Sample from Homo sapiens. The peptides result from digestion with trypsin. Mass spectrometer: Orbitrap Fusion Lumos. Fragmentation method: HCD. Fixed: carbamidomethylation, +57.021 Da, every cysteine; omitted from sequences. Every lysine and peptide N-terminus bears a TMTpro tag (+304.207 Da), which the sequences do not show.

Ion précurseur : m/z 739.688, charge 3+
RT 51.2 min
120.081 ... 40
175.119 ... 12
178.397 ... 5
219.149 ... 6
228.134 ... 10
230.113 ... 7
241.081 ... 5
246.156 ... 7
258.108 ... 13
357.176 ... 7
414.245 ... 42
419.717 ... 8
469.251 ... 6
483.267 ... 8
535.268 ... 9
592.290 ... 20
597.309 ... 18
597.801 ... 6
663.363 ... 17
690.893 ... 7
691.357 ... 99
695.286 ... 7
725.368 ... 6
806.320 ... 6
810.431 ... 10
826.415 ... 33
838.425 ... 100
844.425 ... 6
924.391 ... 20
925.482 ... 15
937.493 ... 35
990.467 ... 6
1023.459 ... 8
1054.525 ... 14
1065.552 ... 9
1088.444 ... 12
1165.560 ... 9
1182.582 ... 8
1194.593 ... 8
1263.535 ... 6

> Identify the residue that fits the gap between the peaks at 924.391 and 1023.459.
Delta = 99.068; match: valine (V) (residue mass 99.068).

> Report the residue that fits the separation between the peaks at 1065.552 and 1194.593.
A gap of 129.041 fits glutamate (E), residue mass 129.043.

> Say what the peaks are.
{"120.081": "Imm-F", "175.119": "y1", "228.134": "internal VQ", "230.113": "internal TQ", "246.156": "y2", "258.108": "internal QE", "357.176": "internal VQE", "414.245": "y4", "483.267": "y5-H3PO4", "535.268": "b2", "592.290": "b3", "597.309": "y6-H3PO4", "663.363": "a4", "691.357": "b4", "695.286": "y6", "725.368": "y7-H3PO4", "806.320": "y7-NH3", "810.431": "a5", "826.415": "y8-H3PO4", "838.425": "b5", "924.391": "y8", "925.482": "y9-H3PO4", "937.493": "b6", "1023.459": "y9", "1054.525": "y10-H3PO4", "1065.552": "b7", "1182.582": "y11-H3PO4", "1194.593": "b8", "1263.535": "y11-NH3"}

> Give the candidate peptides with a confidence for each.
DDGVFVQEVTQNS(ph)PAAR (99%)

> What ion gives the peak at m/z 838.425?
What appears at m/z 838.425 is b5, namely the first 5 residues (DDGVF), charge 1+.

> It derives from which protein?
Neuroblast differentiation-associated protein AHNAK (AHNAK, Q09666), residues 29 to 45.

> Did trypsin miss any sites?
Missed sites: 0.

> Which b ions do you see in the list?
b2, b3, b4, b5, b6, b7 and b8.